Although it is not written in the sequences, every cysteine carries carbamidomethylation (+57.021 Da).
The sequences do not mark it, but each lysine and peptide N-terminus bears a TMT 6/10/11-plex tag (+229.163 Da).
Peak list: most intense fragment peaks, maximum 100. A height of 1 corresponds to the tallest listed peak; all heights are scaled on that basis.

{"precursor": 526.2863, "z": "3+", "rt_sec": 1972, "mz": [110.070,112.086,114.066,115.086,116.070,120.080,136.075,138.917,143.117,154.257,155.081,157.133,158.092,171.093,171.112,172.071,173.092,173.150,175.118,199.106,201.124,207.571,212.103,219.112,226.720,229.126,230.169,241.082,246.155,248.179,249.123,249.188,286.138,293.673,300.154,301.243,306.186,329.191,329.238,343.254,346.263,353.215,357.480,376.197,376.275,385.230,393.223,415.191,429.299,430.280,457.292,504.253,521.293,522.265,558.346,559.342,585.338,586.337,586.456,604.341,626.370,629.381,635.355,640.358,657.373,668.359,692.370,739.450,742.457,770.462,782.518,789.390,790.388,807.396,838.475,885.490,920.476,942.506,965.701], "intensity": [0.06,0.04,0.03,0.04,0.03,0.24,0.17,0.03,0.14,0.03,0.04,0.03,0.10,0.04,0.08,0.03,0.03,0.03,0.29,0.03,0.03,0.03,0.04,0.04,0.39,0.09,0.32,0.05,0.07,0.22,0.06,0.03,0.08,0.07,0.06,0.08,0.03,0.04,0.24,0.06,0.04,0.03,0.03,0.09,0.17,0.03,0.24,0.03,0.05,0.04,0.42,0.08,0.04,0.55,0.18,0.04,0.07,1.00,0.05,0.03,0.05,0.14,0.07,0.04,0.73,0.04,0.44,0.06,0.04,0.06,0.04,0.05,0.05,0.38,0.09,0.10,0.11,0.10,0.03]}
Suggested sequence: VQEAIDGIEFAR (confidence 0.50); alternatively VQEALDGIEFAR (confidence 0.50)
These differ only by I and L, which have the same mass.
Ions assigned for the first candidate: {"imm R-NH3": 112.086, "imm F": 120.080, "internal GI-CO": 143.117, "y1-NH3": 158.092, "internal GI": 171.112, "y1": 175.118, "internal FA": 219.112, "y2-NH3": 229.126, "intact tag": 230.169, "y2": 246.155, "internal IDG": 286.138, "internal AID": 300.154, "a1": 301.243, "b1": 329.238, "y3-NH3": 376.197, "y3": 393.223, "a2": 429.299, "b2": 457.292, "y4-H2O": 504.253, "y4": 522.265, "a3": 558.346, "a3+i": 559.342, "b3": 586.337, "a4": 629.381, "y5": 635.355, "b4": 657.373, "y6": 692.370, "a5": 742.457, "b5": 770.462, "y7-H2O": 789.390, "y7-H2O+i": 790.388, "y7": 807.396, "b6": 885.490, "y8": 920.476, "b7": 942.506}

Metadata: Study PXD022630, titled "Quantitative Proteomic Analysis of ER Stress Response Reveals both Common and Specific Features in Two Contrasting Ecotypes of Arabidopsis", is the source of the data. Sample organism: Arabidopsis thaliana. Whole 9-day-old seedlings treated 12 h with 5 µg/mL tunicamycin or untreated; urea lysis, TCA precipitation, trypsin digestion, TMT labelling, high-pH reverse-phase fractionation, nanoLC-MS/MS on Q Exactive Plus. Sample conditions: material: whole seedlings. Digested with trypsin. Fragmentation used: HCD.